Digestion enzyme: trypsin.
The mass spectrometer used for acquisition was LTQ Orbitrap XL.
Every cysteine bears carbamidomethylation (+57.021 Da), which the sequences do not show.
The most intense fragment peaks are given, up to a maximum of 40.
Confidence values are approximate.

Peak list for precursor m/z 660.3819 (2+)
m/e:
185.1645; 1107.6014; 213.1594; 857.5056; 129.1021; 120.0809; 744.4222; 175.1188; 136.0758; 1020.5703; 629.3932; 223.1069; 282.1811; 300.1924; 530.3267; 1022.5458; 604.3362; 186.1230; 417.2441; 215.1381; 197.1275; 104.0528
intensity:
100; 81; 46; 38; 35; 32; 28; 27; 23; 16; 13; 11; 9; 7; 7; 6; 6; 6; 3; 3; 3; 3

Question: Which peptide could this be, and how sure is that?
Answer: VLSYLDVLLER (secure, 98%)

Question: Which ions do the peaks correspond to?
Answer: 175.1188 y1 | 417.2441 y3 | 530.3267 y4 | 629.3932 y5 | 744.4222 y6 | 857.5056 y7 | 1020.5703 y8 | 1107.6014 y9 | 213.1594 b2 | 300.1924 b3 | 282.1811 b3-H2O | 185.1645 a2 | 136.0758 Y immonium

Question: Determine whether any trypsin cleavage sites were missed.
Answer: None present.

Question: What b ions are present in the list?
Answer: b2 and b3.

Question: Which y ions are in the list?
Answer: y1, y3, y4, y5, y6, y7, y8 and y9.